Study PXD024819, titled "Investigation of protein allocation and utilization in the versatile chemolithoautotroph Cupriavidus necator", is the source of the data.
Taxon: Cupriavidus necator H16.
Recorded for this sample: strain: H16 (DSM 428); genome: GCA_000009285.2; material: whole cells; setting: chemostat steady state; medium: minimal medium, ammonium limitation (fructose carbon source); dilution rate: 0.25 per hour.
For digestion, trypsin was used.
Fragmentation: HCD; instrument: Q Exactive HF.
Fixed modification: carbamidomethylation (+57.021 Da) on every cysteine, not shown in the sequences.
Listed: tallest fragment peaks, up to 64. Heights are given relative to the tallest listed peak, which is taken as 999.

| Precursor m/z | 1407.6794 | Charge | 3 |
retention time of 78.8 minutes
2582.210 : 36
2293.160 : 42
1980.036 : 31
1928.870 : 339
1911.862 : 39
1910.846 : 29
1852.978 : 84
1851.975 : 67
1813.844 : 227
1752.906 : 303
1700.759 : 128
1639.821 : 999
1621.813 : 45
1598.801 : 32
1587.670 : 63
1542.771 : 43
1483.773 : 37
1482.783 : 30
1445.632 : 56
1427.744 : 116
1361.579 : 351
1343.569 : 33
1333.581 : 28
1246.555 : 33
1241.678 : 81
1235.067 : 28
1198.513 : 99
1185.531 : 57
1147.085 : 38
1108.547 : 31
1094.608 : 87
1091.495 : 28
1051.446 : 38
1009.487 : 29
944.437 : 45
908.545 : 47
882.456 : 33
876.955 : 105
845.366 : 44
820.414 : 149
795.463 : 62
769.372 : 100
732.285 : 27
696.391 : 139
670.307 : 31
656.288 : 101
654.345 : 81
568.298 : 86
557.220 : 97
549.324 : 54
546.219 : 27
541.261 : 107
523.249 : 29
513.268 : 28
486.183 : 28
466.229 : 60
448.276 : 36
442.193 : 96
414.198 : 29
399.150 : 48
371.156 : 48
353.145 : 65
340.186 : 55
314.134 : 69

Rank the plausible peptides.
DGPTIWEDHFYPEIIDPDTGAVLPDGEFGELVFTSLTK (confident)

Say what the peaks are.
int PDT 314.134
y6-17^2 340.186
b4-18 353.145
b4 371.156
int PDGE 399.150
int PDTGA 442.193
y4 448.276
b5-18 466.229
int PDTGAV 541.261
int PDGEF 546.219
y5 549.324
int PEIID 568.298
y6 696.391
y7 795.463
y15^2 820.414
y16^2 876.955
y8 908.545
b9 1051.446
y10 1094.608
y22^2 1147.085
b21^2 1185.531
b10 1198.513
b22^2 1235.067
y11 1241.678
a11 1333.581
b11-18 1343.569
b11 1361.579
y13 1427.744
y14 1542.771
b13 1587.670
y15-18 1621.813
y15 1639.821
b14 1700.759
y16 1752.906
b15 1813.844
y17 1851.975
y17+i 1852.978
b16-18 1910.846
b16-18+i 1911.862
b16 1928.870
y19 1980.036
y22 2293.160
b23 2582.210